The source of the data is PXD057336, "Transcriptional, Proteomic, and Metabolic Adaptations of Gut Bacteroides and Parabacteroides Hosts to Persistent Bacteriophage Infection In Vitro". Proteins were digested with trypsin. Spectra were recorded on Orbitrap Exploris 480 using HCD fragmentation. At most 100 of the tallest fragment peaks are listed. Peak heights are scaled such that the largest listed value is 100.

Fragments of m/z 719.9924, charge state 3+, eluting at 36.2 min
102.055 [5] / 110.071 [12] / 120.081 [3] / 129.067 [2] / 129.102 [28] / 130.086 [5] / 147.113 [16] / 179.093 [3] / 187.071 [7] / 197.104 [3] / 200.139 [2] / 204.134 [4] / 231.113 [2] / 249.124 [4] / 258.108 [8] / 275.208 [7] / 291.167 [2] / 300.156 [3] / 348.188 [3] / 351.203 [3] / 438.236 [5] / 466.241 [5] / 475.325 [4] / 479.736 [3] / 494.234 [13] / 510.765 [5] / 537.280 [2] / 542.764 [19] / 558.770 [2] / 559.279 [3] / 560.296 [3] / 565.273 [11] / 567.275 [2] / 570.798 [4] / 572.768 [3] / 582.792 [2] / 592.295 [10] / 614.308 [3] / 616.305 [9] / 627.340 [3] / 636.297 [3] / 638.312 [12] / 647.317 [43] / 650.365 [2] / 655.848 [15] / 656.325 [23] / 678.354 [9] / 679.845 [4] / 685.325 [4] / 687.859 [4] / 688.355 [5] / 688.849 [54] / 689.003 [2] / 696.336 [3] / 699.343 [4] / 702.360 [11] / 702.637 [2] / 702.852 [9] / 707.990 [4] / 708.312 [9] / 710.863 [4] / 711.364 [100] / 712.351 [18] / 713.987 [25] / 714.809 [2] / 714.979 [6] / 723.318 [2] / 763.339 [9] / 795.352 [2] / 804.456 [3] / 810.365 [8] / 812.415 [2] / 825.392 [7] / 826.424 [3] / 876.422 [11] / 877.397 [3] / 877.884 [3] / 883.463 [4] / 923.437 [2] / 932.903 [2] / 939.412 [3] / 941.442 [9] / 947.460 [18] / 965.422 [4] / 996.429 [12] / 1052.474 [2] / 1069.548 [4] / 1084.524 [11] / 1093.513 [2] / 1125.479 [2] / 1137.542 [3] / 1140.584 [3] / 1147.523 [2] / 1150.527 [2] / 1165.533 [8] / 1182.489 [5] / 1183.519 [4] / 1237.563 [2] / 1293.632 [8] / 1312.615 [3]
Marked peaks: y1 147.113, y3 351.203, y4 438.236, y5 567.275, y7 810.365, y8 939.412, y9 996.429, y10 1125.479, y11 1182.489, y17++ 941.442, b17++ 932.903, y1-H2O 129.102, y1-NH3 130.086, b8-H2O++ 479.736, b10-H2O++ 572.768, b13-NH3++ 723.318, a1 102.055, a2 249.124, parent-H2O+++ 713.987, imm(F) 120.081
Peptide candidates:
  EFKKQEGEGEGENEESGFK, almost certain
Theoretical neutral mass: 2156.9498 Da
Precursor error: +2.6 ppm
Explained intensity: 19%
Bond coverage: 11 of 18
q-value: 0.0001